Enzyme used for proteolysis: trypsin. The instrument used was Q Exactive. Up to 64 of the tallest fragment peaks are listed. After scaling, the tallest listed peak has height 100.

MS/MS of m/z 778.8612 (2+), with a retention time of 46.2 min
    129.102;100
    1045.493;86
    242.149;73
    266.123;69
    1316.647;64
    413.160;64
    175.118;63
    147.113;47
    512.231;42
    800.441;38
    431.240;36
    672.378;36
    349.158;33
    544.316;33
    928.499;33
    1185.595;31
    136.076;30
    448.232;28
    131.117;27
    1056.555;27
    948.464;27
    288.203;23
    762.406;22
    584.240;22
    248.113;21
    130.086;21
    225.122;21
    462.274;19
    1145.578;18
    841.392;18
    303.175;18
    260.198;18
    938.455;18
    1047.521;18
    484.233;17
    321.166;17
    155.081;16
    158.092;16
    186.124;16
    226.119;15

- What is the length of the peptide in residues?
  A total of 15 residues.

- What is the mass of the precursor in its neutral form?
  1555.708 Da, i.e. (m/z − 1.00728) × 2.

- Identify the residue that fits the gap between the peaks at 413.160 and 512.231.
  Gap of 99.071 observed, consistent with residue mass 99.068 for valine (V).

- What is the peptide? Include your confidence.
  AGHM(+15.99)VPADQGDMALK (almost certain)

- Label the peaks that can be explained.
  129.102: y1-18
1045.493: y10
266.123: b3
413.160: b4
147.113: y1
512.231: b5
448.232: b5-64
948.464: y9
248.113: b3-18
130.086: y1-17
462.274: y4
260.198: y2
484.233: a5
Probable second peptide in the scan: LQMEQQQQLQQR [z=2] - y1 175.118, b2 242.149, y3 431.240, y4 544.316, y5 672.378, y6 800.441, y7 928.499, y8 1056.555, y9 1185.595